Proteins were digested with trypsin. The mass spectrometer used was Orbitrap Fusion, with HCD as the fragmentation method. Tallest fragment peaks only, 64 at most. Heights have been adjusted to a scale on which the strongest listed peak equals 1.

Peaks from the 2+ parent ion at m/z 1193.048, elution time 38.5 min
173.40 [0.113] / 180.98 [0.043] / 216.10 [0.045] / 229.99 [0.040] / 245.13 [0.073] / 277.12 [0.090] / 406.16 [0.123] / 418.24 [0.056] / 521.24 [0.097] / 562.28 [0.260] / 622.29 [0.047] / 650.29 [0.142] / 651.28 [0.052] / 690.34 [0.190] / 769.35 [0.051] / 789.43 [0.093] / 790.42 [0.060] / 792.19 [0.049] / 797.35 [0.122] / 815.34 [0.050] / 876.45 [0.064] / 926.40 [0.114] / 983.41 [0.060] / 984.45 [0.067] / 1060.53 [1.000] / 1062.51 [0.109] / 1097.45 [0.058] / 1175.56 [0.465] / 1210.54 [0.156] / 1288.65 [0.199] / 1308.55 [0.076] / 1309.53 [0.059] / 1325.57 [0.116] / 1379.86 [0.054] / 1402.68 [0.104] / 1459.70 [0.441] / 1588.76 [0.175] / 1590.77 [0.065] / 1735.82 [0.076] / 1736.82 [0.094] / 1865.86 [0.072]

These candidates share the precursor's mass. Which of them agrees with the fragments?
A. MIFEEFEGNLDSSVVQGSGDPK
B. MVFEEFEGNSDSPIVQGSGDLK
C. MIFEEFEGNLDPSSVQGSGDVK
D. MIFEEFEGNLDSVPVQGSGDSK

C: MIFEEFEGNLDPSSVQGSGDVK. Matched b and y ions per candidate: 16 for A, 0 for B, 21 for C and 16 for D.

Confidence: 99%
Annotation: y11 (1060.53), y12 (1175.56), y15 (1459.70), y6 (562.28), y13 (1288.65), y7 (690.34), y16 (1588.76), b10 (1210.54), b5 (650.29), internal-FEE (406.16), b6 (797.35), b11 (1325.57), b7 (926.40), y14 (1402.68), b4 (521.24), y17+i (1736.82), y8 (789.43), internal-FE (277.12), b11-NH3 (1308.55), y17 (1735.82), b2 (245.13), y9 (876.45), b8 (983.41), b9 (1097.45), y4 (418.24), a6 (769.35), a5 (622.29)